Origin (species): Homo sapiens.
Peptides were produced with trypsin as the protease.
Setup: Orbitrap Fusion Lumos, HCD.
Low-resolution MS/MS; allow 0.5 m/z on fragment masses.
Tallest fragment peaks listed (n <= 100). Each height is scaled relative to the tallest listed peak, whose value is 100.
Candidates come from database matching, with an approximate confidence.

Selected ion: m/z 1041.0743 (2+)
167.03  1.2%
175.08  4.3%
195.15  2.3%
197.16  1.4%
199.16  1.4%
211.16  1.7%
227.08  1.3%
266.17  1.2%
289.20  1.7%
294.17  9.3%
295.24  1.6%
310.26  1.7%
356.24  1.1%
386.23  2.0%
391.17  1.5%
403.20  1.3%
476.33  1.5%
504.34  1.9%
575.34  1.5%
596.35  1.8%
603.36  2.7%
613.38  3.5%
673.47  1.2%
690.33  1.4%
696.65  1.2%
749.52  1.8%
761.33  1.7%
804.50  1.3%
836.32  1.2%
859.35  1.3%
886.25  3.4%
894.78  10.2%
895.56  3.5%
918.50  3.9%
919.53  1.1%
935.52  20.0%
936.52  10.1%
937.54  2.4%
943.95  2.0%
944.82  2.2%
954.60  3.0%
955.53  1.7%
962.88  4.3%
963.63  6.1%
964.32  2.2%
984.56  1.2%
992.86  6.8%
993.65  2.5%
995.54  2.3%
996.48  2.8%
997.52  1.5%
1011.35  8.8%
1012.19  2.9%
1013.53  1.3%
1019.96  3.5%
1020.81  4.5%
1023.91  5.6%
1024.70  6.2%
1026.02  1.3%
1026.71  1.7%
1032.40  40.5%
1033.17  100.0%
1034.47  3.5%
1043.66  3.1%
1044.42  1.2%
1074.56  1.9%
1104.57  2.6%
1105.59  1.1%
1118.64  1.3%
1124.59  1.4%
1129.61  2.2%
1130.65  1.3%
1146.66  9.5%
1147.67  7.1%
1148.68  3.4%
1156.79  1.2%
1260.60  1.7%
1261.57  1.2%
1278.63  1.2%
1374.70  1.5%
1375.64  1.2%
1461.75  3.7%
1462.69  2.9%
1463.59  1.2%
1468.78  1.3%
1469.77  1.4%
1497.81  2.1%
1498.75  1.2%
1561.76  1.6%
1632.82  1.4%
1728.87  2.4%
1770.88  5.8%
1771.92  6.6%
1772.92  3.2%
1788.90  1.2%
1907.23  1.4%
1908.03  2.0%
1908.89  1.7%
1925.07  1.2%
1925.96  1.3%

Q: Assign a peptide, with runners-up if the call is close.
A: PPVPLVSNWRPPQPINNR
Est. probability: 0.99

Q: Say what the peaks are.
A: 175.08 = y1, 289.20 = y2, 613.38 = y5, 935.52 = y8, 894.78 = y15²⁺, 992.86 = y17²⁺, 195.15 = b2, 294.17 = b3, 603.36 = b6, 1146.66 = b10, 918.50 = y8-NH3, 1461.75 = y12-NH3, 1770.88 = y15-NH3, 1129.61 = b10-NH3, 1032.40 = parent-H2O²⁺, 919.53 = y8-NH3 13C, 936.52 = y8 13C, 1130.65 = b10-NH3 13C, 1147.67 = b10 13C, 1462.69 = y12-NH3 13C, 1771.92 = y15-NH3 13C

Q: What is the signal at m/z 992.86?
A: The peak at m/z 992.86 is assigned to y17²⁺, which represents the last 17 residues (PVPLVSNWRPPQPINNR), charge 2+.

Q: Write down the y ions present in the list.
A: y1, y2, y5, y8, y15 and y17.

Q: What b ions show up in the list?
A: b2, b3, b6 and b10.

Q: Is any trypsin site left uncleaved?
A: No site was missed.